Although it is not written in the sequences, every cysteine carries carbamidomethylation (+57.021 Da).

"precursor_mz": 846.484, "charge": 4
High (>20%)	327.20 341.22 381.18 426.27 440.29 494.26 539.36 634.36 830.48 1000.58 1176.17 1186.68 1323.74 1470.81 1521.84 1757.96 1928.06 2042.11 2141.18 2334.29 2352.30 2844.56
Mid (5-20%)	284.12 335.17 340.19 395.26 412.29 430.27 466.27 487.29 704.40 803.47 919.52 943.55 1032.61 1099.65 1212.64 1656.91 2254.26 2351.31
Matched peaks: int(GPE) at 284.12; int(NLV) at 327.20; int(PEL) at 340.19; b3 at 341.22; int(PGPE) at 381.18; a4 at 412.29; int(NLVV) at 426.27; y4 at 430.27; b4 at 440.29; y5 at 487.29; int(PGPEL) at 494.26; b5 at 539.36; y6 at 634.36; y8 at 830.48; b9 at 919.52; y10 at 1000.58; b10 at 1032.61; y11 at 1099.65; y23++ at 1176.17; y12 at 1186.68; y13 at 1323.74; y14 at 1470.81; y16 at 1656.91; y17 at 1757.96; y19 at 1928.06; y20 at 2042.11; y21 at 2141.18; y22 at 2254.26; y23-NH3 at 2334.29; y23 at 2351.31; y28 at 2844.56
Proposed peptides: {"INLVVPGPELPLVNGITSVFHSVGIPVFGPSVK": "secure"}
Elemental formula: C160H256N38O42; Calculated monoisotopic mass: 3381.9064 Da; Protein: Bifunctional purine biosynthetic protein ADE5,7 (ADE57, P07244); Position in protein: 70-102; Taxon: Saccharomyces cerevisiae

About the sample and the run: Species listed for the study: Chlamydomonas reinhardtii and Saccharomyces cerevisiae. Conditions of this sample: material: cell lysate; medium: full medium with 2% glucose; extract: GFP-Trap co-immunoprecipitation, on-bead tryptic digest. The peptides result from digestion with trypsin. Data acquired on Q Exactive HF. Note that fragments of known charge are reported as if singly charged.